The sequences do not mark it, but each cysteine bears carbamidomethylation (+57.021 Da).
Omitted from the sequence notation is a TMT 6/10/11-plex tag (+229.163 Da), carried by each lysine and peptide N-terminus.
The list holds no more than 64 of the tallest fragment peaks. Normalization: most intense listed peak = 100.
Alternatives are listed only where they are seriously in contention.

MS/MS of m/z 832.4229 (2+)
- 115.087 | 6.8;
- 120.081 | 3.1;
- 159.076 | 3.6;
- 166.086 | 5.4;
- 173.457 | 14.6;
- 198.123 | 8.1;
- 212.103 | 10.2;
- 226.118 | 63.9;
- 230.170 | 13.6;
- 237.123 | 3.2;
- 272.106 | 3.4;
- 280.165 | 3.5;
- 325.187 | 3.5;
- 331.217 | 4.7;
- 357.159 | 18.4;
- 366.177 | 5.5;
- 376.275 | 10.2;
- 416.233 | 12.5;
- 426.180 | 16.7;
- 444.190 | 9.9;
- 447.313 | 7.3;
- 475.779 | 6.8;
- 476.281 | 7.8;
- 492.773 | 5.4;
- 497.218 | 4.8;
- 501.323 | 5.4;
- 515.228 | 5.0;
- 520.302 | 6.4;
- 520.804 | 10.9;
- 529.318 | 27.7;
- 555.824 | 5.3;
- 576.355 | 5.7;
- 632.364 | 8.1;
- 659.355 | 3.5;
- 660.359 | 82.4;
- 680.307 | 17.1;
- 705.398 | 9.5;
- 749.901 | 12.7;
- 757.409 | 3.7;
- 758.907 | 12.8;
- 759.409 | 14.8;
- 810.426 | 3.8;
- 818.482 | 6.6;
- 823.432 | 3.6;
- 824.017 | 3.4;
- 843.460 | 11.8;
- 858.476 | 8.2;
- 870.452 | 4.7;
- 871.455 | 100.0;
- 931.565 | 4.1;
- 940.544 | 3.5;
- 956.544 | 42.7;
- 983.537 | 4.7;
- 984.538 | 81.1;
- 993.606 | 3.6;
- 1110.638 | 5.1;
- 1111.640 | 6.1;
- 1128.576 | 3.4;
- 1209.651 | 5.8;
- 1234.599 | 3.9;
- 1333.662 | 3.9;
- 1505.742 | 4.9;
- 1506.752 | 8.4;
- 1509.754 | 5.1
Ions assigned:
120.081 → F immonium
159.076 → internal-SA
166.086 → y1
198.123 → internal-PQ-CO
212.103 → internal-PN
226.118 → internal-PQ
230.170 → whole tag
237.123 → y2
325.187 → internal-PNI
357.159 → internal-PQM
416.233 → b2
444.190 → internal-PQMS
501.323 → a3
515.228 → internal-PQMSA
529.318 → b3
632.364 → a4
660.359 → b4
680.307 → y6
757.409 → b5
843.460 → a6
871.455 → b6
956.544 → a7
984.538 → b7
1209.651 → b9
What it could be: {"GEIMPNIPQMSAF": 0.99}
Modifications: only the fixed ones
Elemental formula: C71[13C]4H119N16[15N]O21S2
Precursor error: +0.0 ppm
Intensity explained: 67%
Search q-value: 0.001
Protein's organism: Escherichia coli
Measured neutral mass: 1662.831 Da
Residues the ladder does not order: G1-E2, P8-Q9, M10-S11

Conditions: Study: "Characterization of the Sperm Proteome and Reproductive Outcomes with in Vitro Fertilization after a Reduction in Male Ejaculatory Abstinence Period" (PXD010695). The sample was prepared from Homo sapiens. Conditions of this sample: material: sperm from semen; clinical group: normal. Protein digestion was performed with trypsin. Measured on Orbitrap Fusion (HCD).